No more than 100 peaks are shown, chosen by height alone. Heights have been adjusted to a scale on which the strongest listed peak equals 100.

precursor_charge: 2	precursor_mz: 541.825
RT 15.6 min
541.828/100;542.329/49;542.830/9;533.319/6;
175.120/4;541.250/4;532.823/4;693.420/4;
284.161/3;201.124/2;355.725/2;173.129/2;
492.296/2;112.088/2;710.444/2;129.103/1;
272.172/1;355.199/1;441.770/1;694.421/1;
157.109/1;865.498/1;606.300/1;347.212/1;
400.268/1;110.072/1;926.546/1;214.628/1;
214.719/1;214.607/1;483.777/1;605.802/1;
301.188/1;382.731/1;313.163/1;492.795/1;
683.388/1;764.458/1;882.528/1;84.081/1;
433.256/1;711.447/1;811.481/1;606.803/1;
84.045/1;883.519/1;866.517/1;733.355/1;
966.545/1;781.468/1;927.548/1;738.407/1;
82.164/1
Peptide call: VTTAPGRKPR - secure
Chemical formula: C46H83N17O13
Bond coverage: 6 of 9
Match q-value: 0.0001
Measured neutral mass: 1081.635 Da
Fragment assignments:
* 175.120 = y(1)
* 272.172 = y(2)
* 400.268 = y(3)
* 710.444 = y(6)
* 355.725 = y(6)^2
* 882.528 = y(8)
* 441.770 = y(8)^2
* 492.296 = y(9)^2
* 201.124 = b(2)
* 683.388 = b(7)
* 811.481 = b(8)
* 157.109 = y(1)-H2O
* 693.420 = y(6)-NH3
* 347.212 = y(6)-NH3^2
* 764.458 = y(7)-NH3
* 382.731 = y(7)-NH3^2
* 865.498 = y(8)-NH3
* 433.256 = y(8)-NH3^2
* 966.545 = y(9)-NH3
* 483.777 = y(9)-NH3^2
* 284.161 = b(3)-H2O
* 355.199 = b(4)-H2O
* 173.129 = a(2)
* 532.823 = precursor-H2O^2
* 533.319 = precursor-NH3^2
* 541.828 = precursor^2
* 84.081 = immonium K-NH3
* 112.088 = immonium R-NH3
* 492.795 = y(9)^2 iso1
* 542.329 = precursor^2 iso1
* 542.830 = precursor^2 iso2
* 694.421 = y(6)-NH3 iso1
* 711.447 = y(6) iso1

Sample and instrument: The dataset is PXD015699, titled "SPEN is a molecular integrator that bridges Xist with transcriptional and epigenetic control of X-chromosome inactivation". The sample comes from Mus musculus. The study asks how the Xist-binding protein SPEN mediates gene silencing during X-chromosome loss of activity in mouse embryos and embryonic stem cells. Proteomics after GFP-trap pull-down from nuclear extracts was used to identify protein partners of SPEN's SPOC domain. The sample: material: nuclear extract; extract: GFP-trap immunoprecipitate. Enzyme used for proteolysis: trypsin. The spectra come from Q Exactive HF-X, and fragmentation was by HCD.